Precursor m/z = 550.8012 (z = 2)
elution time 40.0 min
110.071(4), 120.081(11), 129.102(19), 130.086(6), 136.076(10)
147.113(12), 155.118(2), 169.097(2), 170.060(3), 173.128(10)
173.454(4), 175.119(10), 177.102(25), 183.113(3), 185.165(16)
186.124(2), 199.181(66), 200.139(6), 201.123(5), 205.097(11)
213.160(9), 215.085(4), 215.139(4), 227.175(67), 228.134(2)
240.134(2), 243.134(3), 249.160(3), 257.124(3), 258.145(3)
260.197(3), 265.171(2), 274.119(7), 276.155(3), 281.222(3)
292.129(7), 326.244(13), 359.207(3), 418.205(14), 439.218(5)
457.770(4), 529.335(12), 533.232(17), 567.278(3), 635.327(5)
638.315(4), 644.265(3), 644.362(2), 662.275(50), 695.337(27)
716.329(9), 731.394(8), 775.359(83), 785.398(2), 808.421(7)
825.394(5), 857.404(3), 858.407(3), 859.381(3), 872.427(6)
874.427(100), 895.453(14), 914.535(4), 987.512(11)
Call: ILVLEDNER (high); else LLVLEDNER (very low)
I/L variants: identical fragment masses.
Modifications: none | Chemical formula: C47H81N13O17 | Theoretical neutral mass: 1099.5873 Da | Precursor error: +0.5 ppm | Intensity explained: 61% | Bonds covered: 7 of 8
What each peak is for the first candidate:
110.071(4) = ?, 120.081(11) = ?, 129.102(19) = ?, 130.086(6) = ?, 136.076(10) = ?
147.113(12) = ?, 155.118(2) = ?, 169.097(2) = ?, 170.060(3) = ?, 173.128(10) = ?
173.454(4) = ?, 175.119(10) = y1, 177.102(25) = ?, 183.113(3) = ?, 185.165(16) = internal LV-CO
186.124(2) = ?, 199.181(66) = a2, 200.139(6) = ?, 201.123(5) = ?, 205.097(11) = ?
213.160(9) = internal LV, 215.085(4) = ?, 215.139(4) = internal LE-CO, 227.175(67) = b2, 228.134(2) = ?
240.134(2) = ?, 243.134(3) = internal LE, 249.160(3) = ?, 257.124(3) = ?, 258.145(3) = ?
260.197(3) = ?, 265.171(2) = ?, 274.119(7) = ?, 276.155(3) = ?, 281.222(3) = ?
292.129(7) = ?, 326.244(13) = b3, 359.207(3) = ?, 418.205(14) = y3, 439.218(5) = ?
457.770(4) = ?, 529.335(12) = ?, 533.232(17) = y4, 567.278(3) = ?, 635.327(5) = ?
638.315(4) = ?, 644.265(3) = y5-H2O, 644.362(2) = ?, 662.275(50) = y5, 695.337(27) = ?
716.329(9) = ?, 731.394(8) = ?, 775.359(83) = y6, 785.398(2) = ?, 808.421(7) = ?
825.394(5) = ?, 857.404(3) = y7-NH3, 858.407(3) = y7-NH3+i, 859.381(3) = ?, 872.427(6) = ?
874.427(100) = y7, 895.453(14) = ?, 914.535(4) = ?, 987.512(11) = y8

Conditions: Species listed for the study: Sulfurospirillum multivorans and Sulfurospirillum cavolei NBRC 109482. Experimental condition: material: cells; extract: crude extract, short SDS gel cleanup. The enzyme used for digestion was trypsin. How were the spectra acquired? On Orbitrap Fusion, using HCD.